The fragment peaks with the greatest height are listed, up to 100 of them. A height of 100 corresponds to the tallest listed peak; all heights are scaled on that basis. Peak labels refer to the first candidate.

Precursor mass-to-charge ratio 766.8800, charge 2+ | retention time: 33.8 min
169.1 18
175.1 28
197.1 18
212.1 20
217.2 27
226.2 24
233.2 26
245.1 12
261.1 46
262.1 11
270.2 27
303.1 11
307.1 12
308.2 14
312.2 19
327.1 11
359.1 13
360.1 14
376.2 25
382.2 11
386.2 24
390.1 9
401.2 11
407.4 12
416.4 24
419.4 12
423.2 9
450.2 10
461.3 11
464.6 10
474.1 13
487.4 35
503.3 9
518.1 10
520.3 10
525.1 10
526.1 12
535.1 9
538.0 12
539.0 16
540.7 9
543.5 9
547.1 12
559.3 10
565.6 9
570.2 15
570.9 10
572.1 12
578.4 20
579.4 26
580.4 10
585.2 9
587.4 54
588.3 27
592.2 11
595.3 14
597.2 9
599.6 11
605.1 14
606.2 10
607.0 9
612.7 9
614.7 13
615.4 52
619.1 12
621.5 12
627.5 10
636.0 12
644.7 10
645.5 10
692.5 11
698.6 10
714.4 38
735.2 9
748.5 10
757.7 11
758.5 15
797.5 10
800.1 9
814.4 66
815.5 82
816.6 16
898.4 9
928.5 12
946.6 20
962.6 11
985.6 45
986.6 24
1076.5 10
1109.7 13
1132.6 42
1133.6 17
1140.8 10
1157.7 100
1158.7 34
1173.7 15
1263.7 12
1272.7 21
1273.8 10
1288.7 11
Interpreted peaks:
- 175.1: y_1
- 233.2: a_2
- 261.1: b_2
- 303.1: y_2
- 376.2: b_3
- 416.4: y_3
- 487.4: y_4
- 559.3: a_5
- 579.4: y_10²⁺
- 587.4: b_5
- 588.3: b_5+i
- 615.4: y_5
- 714.4: y_6
- 815.5: y_7
- 816.6: y_7+i
- 928.5: y_8-H2O
- 946.6: y_8
- 1157.7: y_10
- 1158.7: y_10+i
- 1272.7: y_11
- 1273.8: y_11+i
Peptide: M[Oxidation]LDPNMTVQALQR, probable, 95%
Calculated monoisotopic mass: 1531.7487 Da
Mass error: -2.1 ppm
Bonds covered: 10 of 12
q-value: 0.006
Source protein: Phenylalanine--tRNA ligase beta subunit (pheT, B8I1X1)
Position in protein: 365-377
Order taken from the database: M1-L2, P4-N5

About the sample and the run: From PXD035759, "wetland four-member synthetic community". Recorded for this sample: organism: Ruminiclostridium cellulolyticum + Desulfovibrio vulgaris + Methanospirillum hungatei + Methanosaeta concilii; strain: H10 + Hildenborough + JF-1 + GP6; material: cells (quad-culture cell pellet); medium: modified VM medium with 10 g/L cellulose. The proteins underwent trypsin digestion. Instrument: LTQ Orbitrap Elite (fragmentation by HCD). Fragment masses are of low resolution, good to about 0.5 m/z.